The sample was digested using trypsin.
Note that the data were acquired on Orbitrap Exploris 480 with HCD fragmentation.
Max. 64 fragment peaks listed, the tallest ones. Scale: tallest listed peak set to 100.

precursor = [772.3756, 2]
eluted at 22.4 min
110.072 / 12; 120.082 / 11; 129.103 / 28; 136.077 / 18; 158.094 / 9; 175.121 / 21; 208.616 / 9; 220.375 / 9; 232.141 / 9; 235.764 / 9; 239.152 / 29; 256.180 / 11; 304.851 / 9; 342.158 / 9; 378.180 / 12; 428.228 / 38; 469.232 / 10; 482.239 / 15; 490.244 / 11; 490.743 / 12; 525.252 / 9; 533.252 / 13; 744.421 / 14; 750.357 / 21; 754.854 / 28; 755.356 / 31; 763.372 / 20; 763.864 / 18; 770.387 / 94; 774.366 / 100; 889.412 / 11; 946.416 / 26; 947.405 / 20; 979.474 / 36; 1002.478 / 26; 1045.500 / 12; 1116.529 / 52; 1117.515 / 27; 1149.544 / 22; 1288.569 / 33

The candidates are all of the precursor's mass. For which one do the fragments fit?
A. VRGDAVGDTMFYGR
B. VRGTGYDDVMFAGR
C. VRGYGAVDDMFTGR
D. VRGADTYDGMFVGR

Answer: A, VRGDAVGDTMFYGR. In terms of matched b and y ions, the counts are 11 for A, 5 for B, 4 for C and 5 for D.

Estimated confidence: 0.99
Explained peaks: 774.366 (y6), 770.387 (b8), 1116.529 (y10), 428.228 (b4), 1288.569 (y12), 239.152 (b2-NH3), 946.416 (y8), 1002.478 (b10), 1149.544 (b11), 175.121 (y1), 763.372 (p-H2O(2+)), 763.864 (p-NH3(2+)), 136.077 (imm. Y), 482.239 (b5-NH3), 378.180 (y3-NH3), 256.180 (b2), 120.082 (imm. F), 525.252 (y4-NH3), 232.141 (y2), 158.094 (y1-NH3)